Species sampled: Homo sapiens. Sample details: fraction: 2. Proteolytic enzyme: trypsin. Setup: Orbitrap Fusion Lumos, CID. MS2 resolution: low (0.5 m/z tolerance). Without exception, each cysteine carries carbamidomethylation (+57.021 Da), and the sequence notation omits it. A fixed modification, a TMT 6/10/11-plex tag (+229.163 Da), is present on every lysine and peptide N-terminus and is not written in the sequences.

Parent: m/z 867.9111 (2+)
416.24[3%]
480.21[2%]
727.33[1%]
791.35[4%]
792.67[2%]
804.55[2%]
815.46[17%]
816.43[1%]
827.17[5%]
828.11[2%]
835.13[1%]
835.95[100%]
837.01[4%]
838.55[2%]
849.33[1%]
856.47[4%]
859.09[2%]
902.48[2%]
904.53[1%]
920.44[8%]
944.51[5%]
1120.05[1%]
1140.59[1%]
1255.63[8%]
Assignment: ENINDEPVDM(+15.99)SAR
Probability: 0.90
Modified residues: oxidation on M10 | Intensity explained: 27% | Backbone bonds with an ion: 4 of 12 | Protein: Transcriptional repressor p66-beta (GATAD2B, Q8WXI9) | Taxon: Homo sapiens | Residues whose order the peaks leave open: E1-D5, P7-V8, M10-R13
Labelled peaks: 480.21 is y4, 791.35 is y7, 815.46 is b5, 816.43 is b5 M+1, 859.09 is precursor-18^2, 920.44 is y8, 944.51 is b6, 1140.59 is b8, 1255.63 is b9